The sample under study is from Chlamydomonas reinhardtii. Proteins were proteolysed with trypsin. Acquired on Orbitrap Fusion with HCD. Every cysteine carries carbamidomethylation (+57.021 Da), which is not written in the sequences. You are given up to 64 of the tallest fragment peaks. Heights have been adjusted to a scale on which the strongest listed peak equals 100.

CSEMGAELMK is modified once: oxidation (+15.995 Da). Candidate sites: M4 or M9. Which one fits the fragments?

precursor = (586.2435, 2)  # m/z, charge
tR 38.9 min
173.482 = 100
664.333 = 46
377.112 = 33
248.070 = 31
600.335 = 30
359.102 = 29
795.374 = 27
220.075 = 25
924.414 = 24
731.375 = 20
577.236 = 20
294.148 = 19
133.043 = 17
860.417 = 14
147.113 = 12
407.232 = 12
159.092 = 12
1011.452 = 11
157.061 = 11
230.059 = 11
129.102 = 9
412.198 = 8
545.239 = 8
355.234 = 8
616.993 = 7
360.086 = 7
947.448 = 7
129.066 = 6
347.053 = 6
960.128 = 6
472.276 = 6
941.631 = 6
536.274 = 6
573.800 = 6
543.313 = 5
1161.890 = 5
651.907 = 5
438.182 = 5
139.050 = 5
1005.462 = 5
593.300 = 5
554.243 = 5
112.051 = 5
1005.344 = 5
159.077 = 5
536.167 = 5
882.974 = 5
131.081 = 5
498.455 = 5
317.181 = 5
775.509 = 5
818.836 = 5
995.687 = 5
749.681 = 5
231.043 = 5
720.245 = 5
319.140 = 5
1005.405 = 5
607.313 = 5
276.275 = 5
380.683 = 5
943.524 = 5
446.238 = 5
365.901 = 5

On the basis of y2 at 294.148, y3 at 407.232 and y6 at 664.333, the site that fits is M9, not M4. The modification is assigned to M9: CSEMGAELM[Oxidation]K.

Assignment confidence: 0.99
Fragment matches: 664.333 -> y6, 377.112 -> b3, 248.070 -> b2, 600.335 -> y6-CH4SO, 359.102 -> b3-H2O, 795.374 -> y7, 220.075 -> a2, 924.414 -> y8, 731.375 -> y7-CH4SO, 577.236 -> precursor-H2O^2, 294.148 -> y2, 133.043 -> a1, 860.417 -> y8-CH4SO, 147.113 -> y1, 407.232 -> y3, 1011.452 -> y9, 230.059 -> b2-H2O, 129.102 -> y1-H2O, 947.448 -> y9-CH4SO, 129.066 -> GA internal, 472.276 -> y4-CH4SO, 536.274 -> y4, 543.313 -> y5-CH4SO, 554.243 -> precursor-CH4SO^2, 607.313 -> y5